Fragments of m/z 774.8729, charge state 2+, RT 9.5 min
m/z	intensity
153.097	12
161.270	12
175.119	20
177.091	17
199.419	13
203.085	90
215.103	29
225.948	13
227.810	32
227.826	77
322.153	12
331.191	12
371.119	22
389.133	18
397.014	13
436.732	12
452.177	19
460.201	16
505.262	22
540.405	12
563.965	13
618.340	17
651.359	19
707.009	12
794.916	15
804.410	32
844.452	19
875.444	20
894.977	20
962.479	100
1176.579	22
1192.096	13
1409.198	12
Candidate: VDGTDVSAGELTAEGK
Estimated confidence: good, 90%
Modifications: none
Chemical formula: C63H105N17O28
Mass error: -0.2 ppm
Matched intensity: 33%
Bonds covered: 7 of 15
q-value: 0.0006
Residues the ladder does not order: V1-D2, G3-T4, D5-V6, G9-E10, T12-K16
Explained peaks: y10 962.479; y8 804.410; b2 215.103; y12 1176.579; y5 505.262; y9 875.444; int. DGTD 389.133; y6 618.340

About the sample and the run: Sample details: material: bacterial colonies isolated from retail chicken meat; medium: selective agar, microaerobic, 37 °C; extract: whole-cell lysate, in-gel trypsin digest. The digest was prepared with trypsin. The mass spectrometer used for acquisition was Orbitrap Exploris 240.